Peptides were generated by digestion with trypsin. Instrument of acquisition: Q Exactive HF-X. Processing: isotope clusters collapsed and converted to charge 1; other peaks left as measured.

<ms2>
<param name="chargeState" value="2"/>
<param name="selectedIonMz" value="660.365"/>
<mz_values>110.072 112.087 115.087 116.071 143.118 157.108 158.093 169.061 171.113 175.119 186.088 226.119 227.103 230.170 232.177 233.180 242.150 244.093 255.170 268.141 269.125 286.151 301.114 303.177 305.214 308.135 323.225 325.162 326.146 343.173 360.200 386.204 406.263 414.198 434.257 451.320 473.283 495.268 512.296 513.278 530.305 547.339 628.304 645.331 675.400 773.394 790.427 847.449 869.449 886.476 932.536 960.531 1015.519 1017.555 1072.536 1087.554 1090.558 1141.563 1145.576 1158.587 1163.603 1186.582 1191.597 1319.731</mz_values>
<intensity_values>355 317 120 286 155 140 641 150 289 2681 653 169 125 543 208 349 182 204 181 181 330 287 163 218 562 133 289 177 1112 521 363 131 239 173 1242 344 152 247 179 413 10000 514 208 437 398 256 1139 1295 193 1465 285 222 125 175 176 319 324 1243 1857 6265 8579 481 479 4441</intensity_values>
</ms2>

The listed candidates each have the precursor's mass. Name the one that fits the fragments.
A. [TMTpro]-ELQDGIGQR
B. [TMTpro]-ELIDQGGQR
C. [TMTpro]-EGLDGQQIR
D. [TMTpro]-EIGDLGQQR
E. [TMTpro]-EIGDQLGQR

Choice A, [TMTpro]-ELQDGIGQR. Matches (b and y ions) = 15 for A, 9 for B, 3 for C, 7 for D and 11 for E.

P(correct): 0.99
Interpreted peaks: [(530.31, "y5"), (1319.73, "precursor"), (175.12, "y1"), (886.48, "y8"), (847.45, "b5"), (434.26, "b1"), (790.43, "b4"), (186.09, "int(GQ)"), (158.09, "y1-NH3"), (305.21, "intact tag"), (343.17, "y3-NH3"), (547.34, "b2"), (645.33, "y6"), (513.28, "y5-NH3"), (675.40, "b3"), (360.20, "y3"), (112.09, "imm(R-NH3)"), (171.11, "int(GI)"), (286.15, "y2-NH3"), (932.54, "a6"), (773.39, "y7"), (406.26, "a1"), (960.53, "b6"), (303.18, "y2"), (628.30, "y6-NH3"), (244.09, "int(QD)"), (869.45, "y8-NH3"), (242.15, "int(LQ)"), (1017.56, "b7"), (414.20, "int(LQDG)"), (301.11, "int(QDG)"), (143.12, "int(GI-CO)"), (473.28, "y4"), (157.11, "y1-H2O")]